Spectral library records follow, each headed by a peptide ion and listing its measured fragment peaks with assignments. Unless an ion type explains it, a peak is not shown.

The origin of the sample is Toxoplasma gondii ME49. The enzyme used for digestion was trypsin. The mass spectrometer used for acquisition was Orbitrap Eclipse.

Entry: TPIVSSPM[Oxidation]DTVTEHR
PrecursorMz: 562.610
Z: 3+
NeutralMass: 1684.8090
data:
  - [171.112, 3276, "a2"]
  - [175.119, 2793, "y1"]
  - [183.149, 3022, "int. PI-CO"]
  - [199.108, 2510, "b2"]
  - [211.144, 1186, "int. PI"]
  - [312.182, 4221, "y2"]
  - [360.124, 1362, "int. PM[Oxidation]D"]
  - [411.261, 1626, "b4"]
  - [441.221, 1930, "y3"]
  - [519.254, 2281, "y9-CH4SO++"]
  - [542.266, 9619, "y4"]
  - [551.255, 10000, "y9++"]
  - [567.316, 2207, "b6-H2O"]
  - [585.324, 1356, "b6"]
  - [594.769, 1968, "y10++"]
  - [638.289, 1697, "y11++"]
  - [641.338, 4854, "y5"]
  - [655.824, 1309, "y12-CH4SO++"]
  - [687.825, 1941, "y12++"]
  - [742.388, 3142, "y6"]
  - [857.411, 5210, "y7"]
  - [1004.459, 1219, "y8"]
  - [1101.497, 1558, "y9"]
  - [1275.559, 1092, "y11"]
Est. probability: 0.99